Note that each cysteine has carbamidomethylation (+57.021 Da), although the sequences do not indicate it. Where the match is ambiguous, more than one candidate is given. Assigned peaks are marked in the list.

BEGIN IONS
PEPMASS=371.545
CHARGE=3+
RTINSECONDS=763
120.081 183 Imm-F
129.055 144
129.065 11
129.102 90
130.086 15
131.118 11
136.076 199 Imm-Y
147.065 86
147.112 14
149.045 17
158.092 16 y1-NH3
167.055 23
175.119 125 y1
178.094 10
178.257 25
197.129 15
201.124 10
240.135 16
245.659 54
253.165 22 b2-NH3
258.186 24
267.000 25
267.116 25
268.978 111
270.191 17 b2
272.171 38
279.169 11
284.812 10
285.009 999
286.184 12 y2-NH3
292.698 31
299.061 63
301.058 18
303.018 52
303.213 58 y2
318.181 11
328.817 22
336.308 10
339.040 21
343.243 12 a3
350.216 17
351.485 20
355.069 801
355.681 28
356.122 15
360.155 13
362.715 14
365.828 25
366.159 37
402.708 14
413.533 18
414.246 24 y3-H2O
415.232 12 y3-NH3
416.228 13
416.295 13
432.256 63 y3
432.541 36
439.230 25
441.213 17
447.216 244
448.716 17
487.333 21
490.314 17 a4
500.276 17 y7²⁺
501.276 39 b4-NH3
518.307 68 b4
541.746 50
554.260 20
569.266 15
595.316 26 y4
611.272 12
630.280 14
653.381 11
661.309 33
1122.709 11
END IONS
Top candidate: LRTFYEKR - firm, 99%
Matched intensity: 20% | Cleavages seen: 6 of 7 | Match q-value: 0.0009 | Protein match: Small ribosomal subunit protein eS6 (Rps6, P62754) | Protein positions: 24-31 | Species: Mus musculus | Neutral mass: 1111.613 Da

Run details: The sample under study is from Mus musculus. Enzyme used for proteolysis: trypsin. Measured on Orbitrap Fusion Lumos (HCD).